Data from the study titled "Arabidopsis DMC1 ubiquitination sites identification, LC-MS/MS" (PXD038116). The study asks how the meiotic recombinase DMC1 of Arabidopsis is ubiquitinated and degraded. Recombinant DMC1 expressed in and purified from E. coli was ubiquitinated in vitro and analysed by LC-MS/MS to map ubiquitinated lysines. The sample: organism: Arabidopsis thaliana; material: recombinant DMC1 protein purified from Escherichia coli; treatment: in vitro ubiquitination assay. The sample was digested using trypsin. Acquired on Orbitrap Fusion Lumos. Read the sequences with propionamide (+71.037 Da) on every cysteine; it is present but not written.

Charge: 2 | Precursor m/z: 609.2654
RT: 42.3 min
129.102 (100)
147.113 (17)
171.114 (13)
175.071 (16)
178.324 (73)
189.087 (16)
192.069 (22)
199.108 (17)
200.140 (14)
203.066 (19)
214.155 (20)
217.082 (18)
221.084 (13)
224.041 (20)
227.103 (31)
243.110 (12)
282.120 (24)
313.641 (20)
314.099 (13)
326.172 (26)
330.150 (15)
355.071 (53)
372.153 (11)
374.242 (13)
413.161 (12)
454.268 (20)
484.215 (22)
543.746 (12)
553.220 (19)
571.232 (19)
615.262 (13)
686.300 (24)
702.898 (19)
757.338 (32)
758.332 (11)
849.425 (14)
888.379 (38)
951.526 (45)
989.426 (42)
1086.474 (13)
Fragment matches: [(129.102, "y1-H2O"), (147.113, "y1"), (330.150, "b3"), (543.746, "y9^2"), (615.262, "y4"), (686.300, "y5"), (757.338, "y6"), (888.379, "y7"), (989.426, "y8"), (1086.474, "y9")]
Putative peptide: MPTMAAMCYK
P(correct): 0.99
Modifications: only the fixed ones
Chemical formula: C51H84N12O14S4
Error: +4.1 ppm
Share of listed intensity explained: 32%
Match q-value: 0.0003